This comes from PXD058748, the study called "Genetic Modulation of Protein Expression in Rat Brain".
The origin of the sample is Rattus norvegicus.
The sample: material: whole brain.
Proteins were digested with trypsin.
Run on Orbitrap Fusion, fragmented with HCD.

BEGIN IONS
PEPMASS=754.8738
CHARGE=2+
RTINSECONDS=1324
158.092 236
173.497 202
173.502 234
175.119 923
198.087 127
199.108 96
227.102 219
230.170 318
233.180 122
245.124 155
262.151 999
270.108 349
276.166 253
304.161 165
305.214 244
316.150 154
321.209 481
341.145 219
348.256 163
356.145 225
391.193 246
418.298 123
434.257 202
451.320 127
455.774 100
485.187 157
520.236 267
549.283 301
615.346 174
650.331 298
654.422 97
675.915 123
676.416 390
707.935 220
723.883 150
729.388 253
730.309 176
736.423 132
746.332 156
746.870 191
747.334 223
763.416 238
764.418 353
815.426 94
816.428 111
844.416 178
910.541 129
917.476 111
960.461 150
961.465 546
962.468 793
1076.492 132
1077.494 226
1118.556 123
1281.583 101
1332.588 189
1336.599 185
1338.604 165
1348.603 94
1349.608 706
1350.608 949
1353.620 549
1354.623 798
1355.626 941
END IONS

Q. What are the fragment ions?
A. 175.119: y1, 262.151: y2, 391.193: y3, 520.236: y4, 746.332: y6, 960.461: y8, 434.257: b1, 549.283: b2, 650.331: b3, 763.416: b4, 1118.556: b7, 158.092: y1-NH3, 245.124: y2-NH3, 356.145: int. PEE, 485.187: int. PEEE, 305.214: tag ion

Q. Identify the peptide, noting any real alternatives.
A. [TMTpro]-EDTLPEEESR
Probability correct: 0.99

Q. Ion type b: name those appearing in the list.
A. b1, b2, b3, b4 and b7.